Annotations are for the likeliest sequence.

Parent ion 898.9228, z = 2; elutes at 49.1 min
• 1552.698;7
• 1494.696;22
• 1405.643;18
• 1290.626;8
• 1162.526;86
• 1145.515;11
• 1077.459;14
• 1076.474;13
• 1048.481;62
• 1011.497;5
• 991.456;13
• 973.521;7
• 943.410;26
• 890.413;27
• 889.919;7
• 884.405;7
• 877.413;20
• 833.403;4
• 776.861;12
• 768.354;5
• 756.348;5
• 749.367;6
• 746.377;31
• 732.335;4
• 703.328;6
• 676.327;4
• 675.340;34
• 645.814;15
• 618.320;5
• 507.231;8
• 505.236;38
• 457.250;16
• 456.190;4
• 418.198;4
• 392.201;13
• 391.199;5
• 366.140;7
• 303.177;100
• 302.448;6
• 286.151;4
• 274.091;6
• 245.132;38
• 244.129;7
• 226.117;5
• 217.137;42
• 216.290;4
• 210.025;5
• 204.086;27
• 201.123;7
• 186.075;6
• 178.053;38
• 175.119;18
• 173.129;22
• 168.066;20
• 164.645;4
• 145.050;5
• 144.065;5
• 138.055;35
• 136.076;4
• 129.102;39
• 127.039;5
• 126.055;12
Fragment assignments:
y2 303.18
y11 1162.53
y10 1048.48
a2 217.14
y4 505.24
b2 245.13
y6 675.34
y7 746.38
p-NH3^2 890.41
int(IS-CO) 173.13
y8 877.41
y13 1405.64
y1 175.12
y12^2 645.81
y9 991.46
b3 392.20
y14^2 776.86
y11-NH3 1145.52
b4 507.23
y12 1290.63
p-H2O^2 889.92
y14 1552.70
int(DK) 244.13
int(IS) 201.12
y13^2 703.33
b6 749.37
y5 618.32
int(FDK) 391.20
y14-NH3^2 768.35
y15^2 833.40
b6-NH3 732.34
y2-NH3 286.15
y3 418.20
Best match: MLFDKNGNMAGISDQR
Confidence: 99%
Mods: none; Molecular formula: C74H121N23O25S2; Calculated mass: 1795.8345 Da; Precursor mass error: -1.9 ppm; Bond coverage: 15 of 15; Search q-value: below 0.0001; Protein's organism: Homo sapiens; Neutral mass: 1795.831 Da; Order taken from the database: none

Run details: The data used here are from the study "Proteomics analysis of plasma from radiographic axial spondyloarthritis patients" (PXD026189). The sample was taken from Homo sapiens. Sample details: material: depleted plasma; treatment: adalimumab; clinical group: axial spondyloarthritis, non-responder. The peptides come from proteins digested with trypsin. The instrument was Q Exactive HF.